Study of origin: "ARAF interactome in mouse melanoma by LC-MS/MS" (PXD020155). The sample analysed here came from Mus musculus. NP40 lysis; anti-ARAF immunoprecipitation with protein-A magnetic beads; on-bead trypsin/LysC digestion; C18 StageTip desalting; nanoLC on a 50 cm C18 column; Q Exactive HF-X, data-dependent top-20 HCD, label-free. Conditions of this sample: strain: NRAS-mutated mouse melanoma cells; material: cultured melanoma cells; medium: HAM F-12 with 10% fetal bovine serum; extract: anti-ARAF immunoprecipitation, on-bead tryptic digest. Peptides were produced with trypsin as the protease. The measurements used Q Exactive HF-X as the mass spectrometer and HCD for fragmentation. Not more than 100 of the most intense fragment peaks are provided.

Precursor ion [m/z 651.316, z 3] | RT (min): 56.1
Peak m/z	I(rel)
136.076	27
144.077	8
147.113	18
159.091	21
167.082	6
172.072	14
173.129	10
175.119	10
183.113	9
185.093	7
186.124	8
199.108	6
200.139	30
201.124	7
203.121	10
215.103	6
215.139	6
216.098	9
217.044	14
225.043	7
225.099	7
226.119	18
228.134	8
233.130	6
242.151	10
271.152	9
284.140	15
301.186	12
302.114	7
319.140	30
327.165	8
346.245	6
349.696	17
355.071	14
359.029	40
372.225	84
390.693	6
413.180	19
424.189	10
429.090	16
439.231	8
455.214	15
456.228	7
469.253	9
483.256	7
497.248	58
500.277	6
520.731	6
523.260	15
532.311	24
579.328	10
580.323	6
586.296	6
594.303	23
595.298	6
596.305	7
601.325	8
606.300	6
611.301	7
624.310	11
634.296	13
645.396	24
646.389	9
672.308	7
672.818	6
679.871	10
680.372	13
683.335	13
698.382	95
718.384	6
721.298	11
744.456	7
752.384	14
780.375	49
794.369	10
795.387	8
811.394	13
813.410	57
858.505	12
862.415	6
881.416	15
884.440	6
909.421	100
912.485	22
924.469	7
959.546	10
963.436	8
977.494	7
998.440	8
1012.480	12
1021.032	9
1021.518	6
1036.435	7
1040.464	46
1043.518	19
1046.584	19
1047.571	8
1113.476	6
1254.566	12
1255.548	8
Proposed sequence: RNPEPWEMVDPTQPQK (99%)
PTMs: none | Formula: C85H130N24O27S | Matched intensity: 51% | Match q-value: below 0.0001 | Protein: Normal mucosa of esophagus-specific gene 1 protein (Nmes1, Q810Q5) | Organism: Mus musculus | Neutral mass: 1950.926 Da | Stretches of unproven order: R1-N2, P3-E4, P14-Q15
Fragment matches: 147.113 is y1, 372.225 is y3, 500.277 is y4, 601.325 is y5, 698.382 is y6, 349.696 is y6 2+, 813.410 is y7, 912.485 is y8, 1043.518 is y9, 271.152 is b2, 497.248 is b4, 594.303 is b5, 780.375 is b6, 390.693 is b6 2+, 909.421 is b7, 455.214 is b7 2+, 1040.464 is b8, 520.731 is b8 2+, 1254.566 is b10, 483.256 is y4-NH3, 680.372 is y6-H2O, 469.253 is a4, 752.384 is a6, 199.108 is PT internal, 215.103 is VD internal, 226.119 is QP internal, 284.140 is PW internal, 327.165 is PTQ internal, 413.180 is EPW internal, 159.091 is immonium W